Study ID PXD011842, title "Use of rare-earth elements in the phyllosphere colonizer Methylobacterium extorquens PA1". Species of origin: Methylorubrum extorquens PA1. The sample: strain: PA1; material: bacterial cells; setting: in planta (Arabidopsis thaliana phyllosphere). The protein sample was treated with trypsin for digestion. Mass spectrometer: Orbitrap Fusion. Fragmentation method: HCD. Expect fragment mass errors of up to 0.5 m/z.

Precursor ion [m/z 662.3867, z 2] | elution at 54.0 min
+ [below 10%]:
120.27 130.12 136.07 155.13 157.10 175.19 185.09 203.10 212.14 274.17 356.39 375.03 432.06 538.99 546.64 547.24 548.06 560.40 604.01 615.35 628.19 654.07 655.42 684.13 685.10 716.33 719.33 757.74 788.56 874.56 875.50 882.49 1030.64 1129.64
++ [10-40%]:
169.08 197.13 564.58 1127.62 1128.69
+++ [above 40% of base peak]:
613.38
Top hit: VPPGVTGTIVEVR - 0.99
Mods: none | Chemical formula: C59H102N16O18 | Theoretical neutral mass: 1322.7558 Da | Matched intensity: 25% | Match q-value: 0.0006 | Species: Methylorubrum extorquens | Measured neutral mass: 1322.759 Da
Labelled peaks:
169.08: a2
1127.62: y11
197.13: b2
564.58: y11 2+
274.17: y2
157.10: y1-H2O
716.33: y6
1030.64: y10
874.56: y8
175.19: y1
615.35: y5